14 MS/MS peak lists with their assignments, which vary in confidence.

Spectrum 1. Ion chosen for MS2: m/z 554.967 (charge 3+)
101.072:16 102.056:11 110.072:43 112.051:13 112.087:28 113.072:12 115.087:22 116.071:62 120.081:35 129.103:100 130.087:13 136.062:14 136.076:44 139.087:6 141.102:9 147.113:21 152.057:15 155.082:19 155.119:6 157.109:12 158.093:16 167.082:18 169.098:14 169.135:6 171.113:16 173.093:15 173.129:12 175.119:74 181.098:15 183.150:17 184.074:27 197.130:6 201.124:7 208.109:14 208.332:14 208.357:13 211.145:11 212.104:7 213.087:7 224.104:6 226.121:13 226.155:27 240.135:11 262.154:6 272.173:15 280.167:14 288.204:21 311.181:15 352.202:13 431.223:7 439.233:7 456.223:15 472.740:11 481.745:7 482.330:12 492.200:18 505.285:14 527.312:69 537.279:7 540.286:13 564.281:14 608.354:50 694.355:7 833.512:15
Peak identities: imm. Q at 101.072, imm. R-NH3 at 112.087, y1-H2O at 157.109, y1-NH3 at 158.093, y1 at 175.119, y2 at 272.173, y3-NH3 at 352.202, b4 at 492.200, y6 at 608.354, y8 at 833.512
Interpretation: RS(ph)PAPIQPKPAAPPR
How sure: 0.90
Calculated monoisotopic mass: 1661.8767 Da
Protein: UBA/TS-N domain-containing protein (NCU03622, Q1K7R1)

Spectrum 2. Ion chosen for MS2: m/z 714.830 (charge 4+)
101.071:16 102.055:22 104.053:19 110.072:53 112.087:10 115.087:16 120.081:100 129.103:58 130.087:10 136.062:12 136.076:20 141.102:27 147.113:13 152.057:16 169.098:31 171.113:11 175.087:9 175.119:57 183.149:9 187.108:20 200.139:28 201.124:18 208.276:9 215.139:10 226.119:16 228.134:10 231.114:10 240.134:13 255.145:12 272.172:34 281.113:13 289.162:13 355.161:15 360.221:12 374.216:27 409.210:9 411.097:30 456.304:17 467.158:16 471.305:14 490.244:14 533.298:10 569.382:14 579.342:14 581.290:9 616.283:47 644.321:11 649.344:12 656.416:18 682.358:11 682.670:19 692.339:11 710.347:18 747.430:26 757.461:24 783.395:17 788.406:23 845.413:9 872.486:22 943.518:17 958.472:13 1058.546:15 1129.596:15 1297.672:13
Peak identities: imm. Q at 101.071, imm. E at 102.055, imm. M at 104.053, imm. H at 110.072, imm. R-NH3 at 112.087, b4-H2O++ at 175.087, y1 at 175.119, y4 at 471.305, b7-H2O at 692.339, b7 at 710.347
Interpretation: TAGHETLIAGMQDKPSTT(ph)PTTS(ph)PAKR
How sure: 0.20
Other contenders: TAGHETLIAGMQDKPST(ph)TPTTS(ph)PAKR (confidence 0.05); TAGHETLIAGMQDKPS(ph)TTPTTS(ph)PAKR (confidence 0.05); TAGHETLIAGMQDKPS(ph)TT(ph)PTTSPAKR (confidence 0.05)
Positional isomers that this scan does not fully resolve.

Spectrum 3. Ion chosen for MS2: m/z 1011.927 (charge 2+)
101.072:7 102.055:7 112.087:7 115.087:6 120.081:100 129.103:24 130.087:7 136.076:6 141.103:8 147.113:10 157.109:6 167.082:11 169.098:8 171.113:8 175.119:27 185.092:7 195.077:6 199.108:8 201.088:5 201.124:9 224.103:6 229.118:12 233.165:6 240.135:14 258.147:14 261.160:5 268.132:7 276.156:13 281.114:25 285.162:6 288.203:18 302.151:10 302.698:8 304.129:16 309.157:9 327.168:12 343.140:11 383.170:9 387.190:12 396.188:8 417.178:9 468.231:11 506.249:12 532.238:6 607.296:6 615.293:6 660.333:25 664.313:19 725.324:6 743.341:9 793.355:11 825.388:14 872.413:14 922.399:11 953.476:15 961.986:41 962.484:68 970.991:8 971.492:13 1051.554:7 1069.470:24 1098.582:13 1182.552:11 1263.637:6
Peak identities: imm. Q at 101.072, imm. E at 102.055, imm. F at 120.081, y1-H2O at 129.103, y1-NH3 at 130.087, y1 at 147.113, b2 at 201.088, y2-H2O at 258.147, y2 at 276.156, int PTQ-H2O at 309.157, int PTQ at 327.168, y3-H2O at 387.190, b4-H3PO4 at 417.178, y4 at 506.249, y5 at 607.296, y6 at 664.313, b7-H3PO4 at 743.341, y7 at 793.355, y8 at 922.399, y9 at 1069.470, y10 at 1182.552
Interpretation: (ac)-ASFS(ph)PTQIFEEGTTEEK
How sure: 0.80
Other contenders: (ac)-ASFSPT(ph)QIFEEGTTEEK (confidence 0.10)
Positional isomers that this scan does not fully resolve.
Protein: T-complex protein 1 subunit beta (NCU02207, Q7S465)

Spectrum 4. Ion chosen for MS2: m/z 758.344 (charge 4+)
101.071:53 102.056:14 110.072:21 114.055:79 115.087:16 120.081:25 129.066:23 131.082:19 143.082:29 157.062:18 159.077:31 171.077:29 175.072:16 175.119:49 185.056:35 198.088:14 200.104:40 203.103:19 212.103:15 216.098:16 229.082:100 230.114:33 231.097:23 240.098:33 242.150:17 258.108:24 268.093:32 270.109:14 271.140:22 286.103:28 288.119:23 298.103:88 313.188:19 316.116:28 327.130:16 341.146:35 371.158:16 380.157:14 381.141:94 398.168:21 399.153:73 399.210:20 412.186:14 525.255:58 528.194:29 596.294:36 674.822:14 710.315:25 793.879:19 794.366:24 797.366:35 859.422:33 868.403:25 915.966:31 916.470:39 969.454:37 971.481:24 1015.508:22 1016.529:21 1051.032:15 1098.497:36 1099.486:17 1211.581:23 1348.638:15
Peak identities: imm. Q at 101.071, imm. E at 102.056, imm. H at 110.072, b1 at 114.055, int AA-CO at 115.087, int AG at 129.066, int SA-CO at 131.082, int AA at 143.082, int SA at 159.077, y1 at 175.119, int QS-H2O at 198.088, int AQ at 200.104, int TE-CO at 203.103, int SAA-H2O at 212.103, int QS at 216.098, b2 at 229.082, int SAA at 230.114, int TE at 231.097, int EQ-H2O at 240.098, int QL at 242.150, int EQ at 258.108, y7+++ at 270.109, int AAQ at 271.140, a3 at 288.119, b3-H2O at 298.103, int AQL at 313.188, b3 at 316.116, b4-H2O at 399.153, y3 at 399.210, y5-H3PO4 at 525.255, b5-H2O at 528.194, y6-H3PO4 at 596.294, y13-H3PO4++ at 674.822, y8-H3PO4 at 797.366, y16-H3PO4++ at 859.422, y9-H3PO4 at 868.403, y17-H3PO4++ at 915.966, y17-H3PO4++ iso1 at 916.470, y10-H3PO4 at 969.454, y19-H3PO4++ at 1015.508, y20-H3PO4++ at 1051.032, y11-H3PO4 at 1098.497, y12-H3PO4 at 1211.581, y13-H3PO4 at 1348.638
Interpretation: (ac)-ADSTEQSAAAQLLQQHLETASNAGS(ph)SHR
How sure: 0.95
Calculated monoisotopic mass: 3029.3476 Da
Protein: RNA binding effector protein Scp160 (NCU03897, V5IM50)

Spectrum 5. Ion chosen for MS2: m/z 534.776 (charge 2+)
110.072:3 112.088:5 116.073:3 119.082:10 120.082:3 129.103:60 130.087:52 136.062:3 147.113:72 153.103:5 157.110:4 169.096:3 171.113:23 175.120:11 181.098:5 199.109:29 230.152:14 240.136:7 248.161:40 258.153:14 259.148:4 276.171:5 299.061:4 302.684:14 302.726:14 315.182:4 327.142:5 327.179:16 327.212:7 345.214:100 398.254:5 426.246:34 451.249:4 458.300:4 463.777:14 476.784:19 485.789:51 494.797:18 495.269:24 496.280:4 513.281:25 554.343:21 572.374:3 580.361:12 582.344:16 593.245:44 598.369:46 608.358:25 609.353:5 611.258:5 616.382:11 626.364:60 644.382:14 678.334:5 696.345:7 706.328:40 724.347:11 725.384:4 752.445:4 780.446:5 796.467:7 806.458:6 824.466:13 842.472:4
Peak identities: imm. R-NH3 at 112.088, y1-H2O at 129.103, y1-NH3 at 130.087, y1 at 147.113, int PT-CO at 171.113, int PT-H2O at 181.098, int PT at 199.109, y2-H2O at 230.152, y2 at 248.161, b2 at 258.153, b3-H3PO4 at 327.179, y3 at 345.214, b4-H3PO4 at 426.246, y4 at 458.300, precursor-H3PO4++ at 485.789, b5-H3PO4 at 513.281, b5-H2O at 593.245, b5 at 611.258, b6-H3PO4 at 626.364, a6 at 696.345, b6-H2O at 706.328, b6 at 724.347, b8-H3PO4 at 824.466
Interpretation: RTS(ph)VSLPTK
How sure: 0.90
Other contenders: RT(ph)SVSLPTK (confidence 0.10)
Positional isomers that this scan does not fully resolve.
Calculated monoisotopic mass: 1067.5376 Da
Protein: guanosine-diphosphatase (NCU03713, Q1K7Y7)

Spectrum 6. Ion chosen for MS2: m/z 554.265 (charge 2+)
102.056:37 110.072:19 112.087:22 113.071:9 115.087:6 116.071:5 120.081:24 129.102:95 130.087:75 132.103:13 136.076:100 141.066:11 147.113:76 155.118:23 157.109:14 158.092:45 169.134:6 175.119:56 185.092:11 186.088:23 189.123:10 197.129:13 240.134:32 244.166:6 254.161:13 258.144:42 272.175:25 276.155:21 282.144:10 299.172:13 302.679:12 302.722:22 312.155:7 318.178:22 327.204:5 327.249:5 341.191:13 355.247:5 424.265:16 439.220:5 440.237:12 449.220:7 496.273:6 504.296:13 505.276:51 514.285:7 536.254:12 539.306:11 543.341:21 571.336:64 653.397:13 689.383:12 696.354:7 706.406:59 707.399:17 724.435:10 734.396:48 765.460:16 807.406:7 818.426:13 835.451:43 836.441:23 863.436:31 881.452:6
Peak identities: imm. E at 102.056, imm. R-NH3 at 112.087, imm. F at 120.081, y1-H2O at 129.102, y1-NH3 at 130.087, imm. Y at 136.076, y1 at 147.113, y2-H2O at 258.144, y2 at 276.155, a3 at 327.249, b3 at 355.247, b4-H3PO4 at 424.265, y3 at 439.220, precursor-H3PO4++ at 505.276, b5-H3PO4 at 571.336, b6-H3PO4 at 734.396, b7-H3PO4 at 863.436
Interpretation: RVVS(ph)FYEK
How sure: 0.95
Calculated monoisotopic mass: 1106.5162 Da
Protein: ATP synthase subunit F (NCU05220, Q7S8I6)

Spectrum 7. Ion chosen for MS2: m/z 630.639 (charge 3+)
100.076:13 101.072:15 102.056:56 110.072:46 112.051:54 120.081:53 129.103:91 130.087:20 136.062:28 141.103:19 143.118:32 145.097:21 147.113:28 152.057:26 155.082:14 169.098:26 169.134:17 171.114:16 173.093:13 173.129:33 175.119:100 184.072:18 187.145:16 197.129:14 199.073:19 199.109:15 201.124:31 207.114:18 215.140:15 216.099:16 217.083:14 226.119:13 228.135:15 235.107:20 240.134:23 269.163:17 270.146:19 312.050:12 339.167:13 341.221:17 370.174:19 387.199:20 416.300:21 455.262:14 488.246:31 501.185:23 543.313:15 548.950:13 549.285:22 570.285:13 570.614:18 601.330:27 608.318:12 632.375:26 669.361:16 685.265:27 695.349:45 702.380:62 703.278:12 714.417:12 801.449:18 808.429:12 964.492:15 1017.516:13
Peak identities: imm. E at 102.056, imm. H at 110.072, y1 at 175.119, y3-NH3 at 370.174, y3 at 387.199, y4 at 488.246, b4-H2O at 501.185, y5 at 601.330, b6-H2O at 685.265, y6 at 702.380, b6 at 703.278, y7 at 801.449, y9 at 1017.516
Interpretation: HS(ph)ITPSVASEVTITPDR
How sure: 0.60
Other contenders: HSIT(ph)PSVASEVTITPDR (confidence 0.40)
Positional isomers that this scan does not fully resolve.
Protein: MFS transporter (NCU00226, Q7RZY5)

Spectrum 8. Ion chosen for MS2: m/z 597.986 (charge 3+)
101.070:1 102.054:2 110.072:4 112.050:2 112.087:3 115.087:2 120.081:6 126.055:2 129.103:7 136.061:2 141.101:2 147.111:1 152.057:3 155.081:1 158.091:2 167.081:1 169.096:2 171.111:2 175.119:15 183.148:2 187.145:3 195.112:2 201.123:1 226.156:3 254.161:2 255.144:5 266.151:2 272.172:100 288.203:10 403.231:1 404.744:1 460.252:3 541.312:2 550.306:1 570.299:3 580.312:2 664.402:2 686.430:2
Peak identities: imm. R-NH3 at 112.087, b2-H2O at 155.081, y1-NH3 at 158.091, y1 at 175.119, y2 at 288.203, y3 at 403.231, y13-H3PO4++ at 664.402, y6 at 686.430
Interpretation: ATPPPPAPLS(ph)PGLIDLR
How sure: 0.80
Other contenders: AT(ph)PPPPAPLSPGLIDLR (confidence 0.05)
Positional isomers that this scan does not fully resolve.
Protein: Multisynthetase complex auxiliary component p43 (NCU06307, Q7SAC3)

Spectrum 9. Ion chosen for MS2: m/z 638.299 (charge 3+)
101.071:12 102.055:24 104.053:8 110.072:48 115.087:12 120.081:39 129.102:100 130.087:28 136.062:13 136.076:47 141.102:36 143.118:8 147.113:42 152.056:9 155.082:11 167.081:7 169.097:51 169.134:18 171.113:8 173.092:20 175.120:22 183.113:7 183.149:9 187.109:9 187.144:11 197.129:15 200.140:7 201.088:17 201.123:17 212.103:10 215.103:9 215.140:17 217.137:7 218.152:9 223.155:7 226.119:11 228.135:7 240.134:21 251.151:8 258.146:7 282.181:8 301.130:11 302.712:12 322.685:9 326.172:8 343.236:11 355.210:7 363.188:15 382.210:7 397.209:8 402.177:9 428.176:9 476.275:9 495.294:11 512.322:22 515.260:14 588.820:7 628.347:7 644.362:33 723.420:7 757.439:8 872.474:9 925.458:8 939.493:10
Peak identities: imm. E at 102.055, imm. H at 110.072, imm. F at 120.081, y1-H2O at 129.102, y1-NH3 at 130.087, imm. Y at 136.076, y1 at 147.113, a2 at 187.144, b2-H2O at 197.129, y2-H2O at 200.140, y2-NH3 at 201.123, b2 at 215.140, y2 at 218.152, y3 at 355.210, int TYH at 402.177, b4 at 515.260, b5 at 628.347
Interpretation: ITYHIFSTTS(ph)PTEHAK
How sure: 0.40
Other contenders: ITYHIFS(ph)TTSPTEHAK (confidence 0.20); ITYHIFST(ph)TSPTEHAK (confidence 0.10); ITYHIFSTT(ph)SPTEHAK (confidence 0.10)
Positional isomers that this scan does not fully resolve.
Protein: Benzoate 4-monooxygenase cytochrome P450 (NCU06327, V5IQ66)

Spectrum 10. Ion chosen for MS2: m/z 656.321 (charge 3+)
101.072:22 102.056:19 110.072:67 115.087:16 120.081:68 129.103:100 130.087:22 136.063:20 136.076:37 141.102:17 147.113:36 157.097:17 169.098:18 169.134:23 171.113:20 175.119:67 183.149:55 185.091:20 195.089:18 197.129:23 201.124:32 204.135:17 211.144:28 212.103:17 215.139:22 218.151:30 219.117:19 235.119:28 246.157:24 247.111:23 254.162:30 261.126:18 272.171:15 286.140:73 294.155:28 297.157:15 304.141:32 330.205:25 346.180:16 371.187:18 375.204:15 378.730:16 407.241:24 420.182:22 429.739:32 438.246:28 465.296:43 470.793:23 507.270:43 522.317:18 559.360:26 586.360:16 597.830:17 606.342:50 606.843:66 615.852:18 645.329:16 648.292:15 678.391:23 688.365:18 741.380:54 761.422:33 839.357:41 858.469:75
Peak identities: imm. H at 110.072, y1-H2O at 129.103, y1-NH3 at 130.087, y1 at 147.113, b2 at 171.113, y2 at 204.135, b3 at 286.140, int M(ox)VV at 346.180, y7++ at 420.182, y4 at 438.246, y5-H3PO4 at 507.270, b6 at 645.329, y7-H3PO4 at 741.380, y7 at 839.357
Interpretation: LGDLM(ox)VVSSPIPHS(ph)PHGK
How sure: 0.90
Calculated monoisotopic mass: 1965.9383 Da
Protein: non-specific serine/threonine protein kinase (stk-23, Q1K4T2)

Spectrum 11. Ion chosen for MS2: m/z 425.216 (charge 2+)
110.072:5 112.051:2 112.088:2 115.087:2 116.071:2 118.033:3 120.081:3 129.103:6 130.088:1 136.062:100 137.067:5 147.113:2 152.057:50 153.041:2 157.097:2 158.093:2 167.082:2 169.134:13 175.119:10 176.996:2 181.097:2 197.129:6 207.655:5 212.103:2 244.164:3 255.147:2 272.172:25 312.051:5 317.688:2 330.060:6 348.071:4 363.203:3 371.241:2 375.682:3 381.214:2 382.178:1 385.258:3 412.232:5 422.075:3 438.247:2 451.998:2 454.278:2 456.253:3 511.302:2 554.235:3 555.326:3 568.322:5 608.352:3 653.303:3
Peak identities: imm. R-NH3 at 112.088, y1-NH3 at 158.093, a2 at 169.134, y1 at 175.119, b2 at 197.129, y2-NH3 at 255.147, y2 at 272.172, y6++ at 375.682, y4-H3PO4 at 456.253, y4 at 554.235, y5-H3PO4 at 555.326, y5 at 653.303
Interpretation: VPVT(ph)TPR
How sure: 0.50
Other contenders: VPVTT(ph)PR (confidence 0.45)
Positional isomers that this scan does not fully resolve.

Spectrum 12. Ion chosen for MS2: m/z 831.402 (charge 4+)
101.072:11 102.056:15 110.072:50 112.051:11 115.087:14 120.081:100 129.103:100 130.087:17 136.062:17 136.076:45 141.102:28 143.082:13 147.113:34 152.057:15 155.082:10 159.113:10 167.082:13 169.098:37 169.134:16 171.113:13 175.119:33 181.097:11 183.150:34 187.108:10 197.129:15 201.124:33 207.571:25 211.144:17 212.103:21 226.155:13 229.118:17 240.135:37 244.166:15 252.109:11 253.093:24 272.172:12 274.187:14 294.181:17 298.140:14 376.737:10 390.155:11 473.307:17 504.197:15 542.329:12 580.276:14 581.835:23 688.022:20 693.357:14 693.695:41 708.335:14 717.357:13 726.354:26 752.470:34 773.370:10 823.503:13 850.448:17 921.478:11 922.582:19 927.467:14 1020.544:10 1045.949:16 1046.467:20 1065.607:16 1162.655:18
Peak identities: imm. E at 102.056, imm. H at 110.072, imm. F at 120.081, y1-H2O at 129.103, y1-NH3 at 130.087, y1 at 147.113, b2 at 253.093, y7-H3PO4++ at 376.737, b3 at 390.155, y4 at 473.307, b4 at 504.197, y5-H3PO4 at 542.329, y7-H3PO4 at 752.470, y8-H3PO4 at 823.503, y7 at 850.448, y8 at 921.478, y9-H3PO4 at 922.582, y9 at 1020.544, b18++ at 1045.949
Interpretation: DHHNPM(ox)EDTAPIKFDDPNLVVAPLS(ph)PTKK
How sure: 0.90
Calculated monoisotopic mass: 3321.5741 Da
Protein: Extragenic suppressor of kinetochore protein 1 (NCU15835, V5IMC7)

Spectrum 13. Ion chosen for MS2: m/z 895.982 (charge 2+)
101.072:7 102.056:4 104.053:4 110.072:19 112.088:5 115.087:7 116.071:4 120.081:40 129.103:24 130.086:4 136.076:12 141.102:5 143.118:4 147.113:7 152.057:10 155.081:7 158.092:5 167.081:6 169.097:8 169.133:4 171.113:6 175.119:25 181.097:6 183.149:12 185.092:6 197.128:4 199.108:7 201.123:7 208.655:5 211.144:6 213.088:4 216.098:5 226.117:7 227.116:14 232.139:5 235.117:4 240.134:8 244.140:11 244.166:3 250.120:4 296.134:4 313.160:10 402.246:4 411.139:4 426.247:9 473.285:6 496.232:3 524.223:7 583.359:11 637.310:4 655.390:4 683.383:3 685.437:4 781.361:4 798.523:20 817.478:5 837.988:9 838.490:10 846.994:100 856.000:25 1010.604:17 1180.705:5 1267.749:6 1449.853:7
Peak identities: imm. R-NH3 at 112.088, int GL-CO at 143.118, y1-NH3 at 158.092, int GL at 171.113, y1 at 175.119, int LP-CO at 183.149, int PD-CO at 185.092, int LS at 201.123, int LP at 211.144, int PD at 213.088, b2-NH3 at 227.116, y2 at 232.139, b2 at 244.140, b3-H3PO4 at 313.160, y4 at 402.246, b3 at 411.139, b4-H3PO4 at 426.247, y5 at 473.285, a4 at 496.232, b4 at 524.223, b7-H3PO4 at 683.383, y7 at 685.437, b7 at 781.361, y8 at 798.523, precursor-H3PO4++ at 846.994, y10 at 1010.604, y12 at 1180.705, y13 at 1267.749, y15-H3PO4 at 1449.853
Interpretation: SRS(ph)LSGLPDILVAGIGR
How sure: 0.98
Calculated monoisotopic mass: 1789.9451 Da
Protein: Uncharacterized protein (NCU07398, Q7S1L6)

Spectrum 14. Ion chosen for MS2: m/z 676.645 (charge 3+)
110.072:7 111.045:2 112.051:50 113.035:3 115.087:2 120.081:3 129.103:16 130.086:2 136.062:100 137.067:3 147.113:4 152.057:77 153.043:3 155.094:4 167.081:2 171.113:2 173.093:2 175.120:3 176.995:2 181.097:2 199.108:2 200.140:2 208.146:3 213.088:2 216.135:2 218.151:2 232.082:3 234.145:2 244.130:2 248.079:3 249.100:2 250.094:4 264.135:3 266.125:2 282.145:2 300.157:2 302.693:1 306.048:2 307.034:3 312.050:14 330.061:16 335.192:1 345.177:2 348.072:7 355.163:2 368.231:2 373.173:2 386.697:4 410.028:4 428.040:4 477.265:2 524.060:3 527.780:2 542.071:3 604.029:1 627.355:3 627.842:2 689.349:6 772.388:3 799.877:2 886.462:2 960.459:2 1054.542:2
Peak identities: y1-H2O at 129.103, y1-NH3 at 130.086, y1 at 147.113, b2-NH3 at 199.108, b2 at 216.135, y2 at 234.145, y3 at 335.192, y7++ at 345.177, y8-H3PO4++ at 386.697, y5 at 477.265, y7 at 689.349, y8-H3PO4 at 772.388, b9 at 960.459
Interpretation: SKSQPTTETPTT(ph)PDAATSK
How sure: 0.85
Calculated monoisotopic mass: 2026.9096 Da
Protein: HECT-type E3 ubiquitin transferase (NCU09866, V5IM79)

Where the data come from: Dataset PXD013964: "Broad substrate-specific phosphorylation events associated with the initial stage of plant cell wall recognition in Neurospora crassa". The origin of the sample is Neurospora crassa. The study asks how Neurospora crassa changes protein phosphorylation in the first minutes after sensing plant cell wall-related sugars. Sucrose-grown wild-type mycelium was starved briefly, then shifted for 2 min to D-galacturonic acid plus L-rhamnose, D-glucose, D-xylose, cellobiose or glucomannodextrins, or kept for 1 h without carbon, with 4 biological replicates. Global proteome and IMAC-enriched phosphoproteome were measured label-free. The proteins underwent trypsin digestion. Mass spectrometer used: Q Exactive.